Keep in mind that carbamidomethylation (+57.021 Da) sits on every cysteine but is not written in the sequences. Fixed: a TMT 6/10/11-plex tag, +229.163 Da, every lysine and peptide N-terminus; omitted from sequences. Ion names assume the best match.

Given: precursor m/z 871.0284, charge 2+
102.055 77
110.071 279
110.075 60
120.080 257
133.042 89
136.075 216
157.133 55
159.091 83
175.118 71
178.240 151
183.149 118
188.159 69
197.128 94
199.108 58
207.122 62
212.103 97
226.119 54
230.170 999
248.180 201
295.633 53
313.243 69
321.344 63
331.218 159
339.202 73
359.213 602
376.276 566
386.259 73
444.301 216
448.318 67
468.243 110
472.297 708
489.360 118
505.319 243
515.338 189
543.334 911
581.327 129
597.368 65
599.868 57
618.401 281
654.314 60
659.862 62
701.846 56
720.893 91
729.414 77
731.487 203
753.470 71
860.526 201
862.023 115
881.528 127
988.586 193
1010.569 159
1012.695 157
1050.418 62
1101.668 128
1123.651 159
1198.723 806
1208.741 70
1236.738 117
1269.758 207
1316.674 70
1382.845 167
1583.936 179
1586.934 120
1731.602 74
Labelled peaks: immonium E (102.06), tag ion (230.17), a1 (331.22), PLQ internal (339.20), b1 (359.21), y1 (376.28), a2 (444.30), PLQE internal (468.24), b2 (472.30), y2 (505.32), a3 (515.34), b3 (543.33), PLQEL internal (581.33), y8++ (599.87), y3 (618.40), y4 (731.49), b5 (753.47), y5 (860.53), precursor-H2O++ (862.02), b6 (881.53), y6 (988.59), b7 (1010.57), y7 (1101.67), b8 (1123.65), y8 (1198.72), a9 (1208.74), b9 (1236.74), y9 (1269.76), y10 (1382.85)
Peptide: ELAPLQELIEK (high, 99%)
PTMs: only the fixed ones
Molecular formula: C74[13C]8H139N15[15N]2O23
Calculated mass: 1740.0439 Da
Bond coverage: 10 of 10
From protein: MOB kinase activator 1B (MOB1B, A0ABI7X7R4)
Protein's organism: Felis catus
Order not fixed by the main ion series: none

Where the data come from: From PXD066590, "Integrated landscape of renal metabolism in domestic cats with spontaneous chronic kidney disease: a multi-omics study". Organism: Felis catus. The sample: material: kidney medulla. Proteins were digested with trypsin. The mass spectrometer was Orbitrap Fusion Lumos.